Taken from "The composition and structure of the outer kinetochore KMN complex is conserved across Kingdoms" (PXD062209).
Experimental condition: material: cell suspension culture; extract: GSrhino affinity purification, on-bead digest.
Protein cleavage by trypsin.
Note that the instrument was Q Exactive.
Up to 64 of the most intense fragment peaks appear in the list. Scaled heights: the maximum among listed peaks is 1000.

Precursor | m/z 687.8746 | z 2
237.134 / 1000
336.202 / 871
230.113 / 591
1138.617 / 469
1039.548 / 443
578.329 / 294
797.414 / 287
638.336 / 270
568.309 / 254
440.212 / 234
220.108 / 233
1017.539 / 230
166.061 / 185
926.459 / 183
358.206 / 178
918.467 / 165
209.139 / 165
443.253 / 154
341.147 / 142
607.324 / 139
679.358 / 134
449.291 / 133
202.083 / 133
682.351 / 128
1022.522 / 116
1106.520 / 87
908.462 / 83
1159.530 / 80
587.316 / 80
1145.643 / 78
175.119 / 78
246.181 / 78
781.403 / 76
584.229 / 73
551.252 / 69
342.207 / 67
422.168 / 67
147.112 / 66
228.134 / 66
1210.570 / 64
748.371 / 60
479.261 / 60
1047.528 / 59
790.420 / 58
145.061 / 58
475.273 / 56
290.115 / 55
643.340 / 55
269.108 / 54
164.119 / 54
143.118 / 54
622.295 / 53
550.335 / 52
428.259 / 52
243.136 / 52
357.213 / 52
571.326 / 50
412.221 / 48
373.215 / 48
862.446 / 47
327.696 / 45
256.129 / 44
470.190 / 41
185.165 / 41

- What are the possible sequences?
  VHVIEPENVKPN
How sure: 99%

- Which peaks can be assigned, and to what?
  237.134 (b(2)), 336.202 (b(3)), 230.113 (y(2)), 1138.617 (y(10)), 1039.548 (y(9)), 578.329 (b(5)), 797.414 (y(7)), 638.336 (y(11)^2+), 568.309 (internal PENVK), 440.212 (internal PENV), 1017.539 (b(9)), 926.459 (y(8)), 358.206 (y(3)), 918.467 (b(8)), 209.139 (a(2)), 341.147 (internal PEN), 679.358 (parent-17^2+), 449.291 (b(4)), 682.351 (y(6)-18), 1022.522 (y(9)-17), 908.462 (y(8)-18), 1145.643 (b(10)), 479.261 (internal HVIE), 550.335 (a(5)), 243.136 (internal IE), 571.326 (y(5)), 470.190 (internal EPEN)

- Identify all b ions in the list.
  b2, b3, b4, b5, b8, b9 and b10.

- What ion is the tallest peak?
  m/z 237.134, ion b(2), the first 2 residues (VH), charge 1+.

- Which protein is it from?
  AT5g04600/T32M21_200 (T32M21_200, Q9LZ65), residues 133 to 144.

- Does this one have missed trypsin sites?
  Zero missed sites.